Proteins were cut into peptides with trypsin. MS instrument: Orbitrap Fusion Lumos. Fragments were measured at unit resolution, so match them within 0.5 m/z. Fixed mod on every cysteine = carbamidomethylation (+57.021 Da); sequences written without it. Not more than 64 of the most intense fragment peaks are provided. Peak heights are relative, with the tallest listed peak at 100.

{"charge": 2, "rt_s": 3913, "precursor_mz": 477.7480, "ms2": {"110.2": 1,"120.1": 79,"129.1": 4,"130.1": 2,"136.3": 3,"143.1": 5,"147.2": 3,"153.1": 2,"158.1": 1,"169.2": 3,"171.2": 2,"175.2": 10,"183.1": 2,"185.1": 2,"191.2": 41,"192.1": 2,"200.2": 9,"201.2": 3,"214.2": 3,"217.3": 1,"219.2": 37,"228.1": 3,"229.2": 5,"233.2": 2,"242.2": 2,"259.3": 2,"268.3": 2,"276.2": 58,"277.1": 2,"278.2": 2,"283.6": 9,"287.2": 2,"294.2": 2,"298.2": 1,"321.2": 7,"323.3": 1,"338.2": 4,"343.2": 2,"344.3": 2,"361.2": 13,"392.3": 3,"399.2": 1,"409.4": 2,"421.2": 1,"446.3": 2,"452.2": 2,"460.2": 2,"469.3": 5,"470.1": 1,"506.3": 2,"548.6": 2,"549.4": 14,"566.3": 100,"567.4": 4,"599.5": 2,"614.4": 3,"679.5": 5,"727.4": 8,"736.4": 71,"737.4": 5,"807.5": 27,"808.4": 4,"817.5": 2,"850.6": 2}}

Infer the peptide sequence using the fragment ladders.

In neutral form, the 2+ precursor at m/z 477.7480 has a mass of 953.481 Da.

y ions in order from the C-terminus, measured from water plus a proton (19.018):
y1 175.2: +156.2 = R
y2 338.2: +163.0 = Y
y3 469.3: +131.1 = M
y4 566.3: +97.0 = P
y5 679.5: +113.2 = L/I
y6 736.4: +56.9 = G
y7 807.5: +71.1 = A
Last y -> MH+ (whole peptide): 147.0 = F

b fragments, read from the N-terminus, starting with one proton (1.007):
b2 219.2: +218.2 = possibly A + F, or A + M(+15.99), or M + S (order not shown)
b3 276.2: +57.0 = G

The matching sequence is FAGLPMYR, which has a calculated mass of 953.479 Da. The steps do not tell L from I, so the letters chosen there are not shown by the ladders.

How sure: 0.99
Fragment assignments: 175.2 [y1+ +R]; 338.2 [y2+ +Y]; 469.3 [y3+ +M]; 566.3 [y4+ +P]; 283.6 [y4++]; 679.5 [y5+ +L]; 736.4 [y6+ +G]; 807.5 [y7+ +A]; 219.2 [b2+ +FA]; 276.2 [b3+ +G]; 321.2 [y2-NH3+]; 452.2 [y3-NH3+]; 549.4 [y4-NH3+]; 599.5 [b6-H2O+]; 191.2 [a2+]; 361.2 [a4+]; 470.1 [y3+ M+1]; 567.4 [y4+ M+1]; 737.4 [y6+ M+1]; 808.4 [y7+ M+1]